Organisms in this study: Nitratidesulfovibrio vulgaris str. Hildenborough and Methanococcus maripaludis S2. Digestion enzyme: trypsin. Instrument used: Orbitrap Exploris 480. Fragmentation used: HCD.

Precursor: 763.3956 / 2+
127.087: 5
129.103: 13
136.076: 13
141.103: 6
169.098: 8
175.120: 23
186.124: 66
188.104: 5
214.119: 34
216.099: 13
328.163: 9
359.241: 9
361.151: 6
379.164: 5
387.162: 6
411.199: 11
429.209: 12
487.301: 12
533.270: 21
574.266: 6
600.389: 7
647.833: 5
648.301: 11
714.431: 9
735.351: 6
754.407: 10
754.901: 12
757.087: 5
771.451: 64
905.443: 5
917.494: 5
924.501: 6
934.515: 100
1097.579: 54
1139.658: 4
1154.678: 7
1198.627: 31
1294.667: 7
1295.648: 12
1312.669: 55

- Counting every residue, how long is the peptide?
  The peptide is 13 residues long.

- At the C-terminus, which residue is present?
  It is arginine (R).

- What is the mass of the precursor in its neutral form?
  That works out to 1524.777 Da: (m/z − 1.00728) × 2.

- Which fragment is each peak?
  y(1) 175.120, y(3) 359.241, y(4) 487.301, y(5) 600.389, y(6) 714.431, y(7) 771.451, y(8) 934.515, y(9) 1097.579, y(10) 1198.627, y(11) 1312.669, b(2) 214.119, b(3) 328.163, b(4) 429.209, y(8)-NH3 917.494, y(11)-H2O 1294.667, y(11)-NH3 1295.648, y(11)-H2O²⁺ 647.833, b(4)-H2O 411.199, b(5)-H2O 574.266, a(2) 186.124, NT-CO internal 188.104, NT internal 216.099, NTY-H2O internal 361.151, NTY internal 379.164, immonium Y 136.076

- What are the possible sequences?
  NVNTYYGNIQALR
Conf.: 99%

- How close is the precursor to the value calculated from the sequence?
  m/z calculated: 763.3915. Resulting error: +5.3 ppm.

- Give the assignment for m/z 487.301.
  What appears at m/z 487.301 is y(4), namely the last 4 residues (QALR), charge 1+.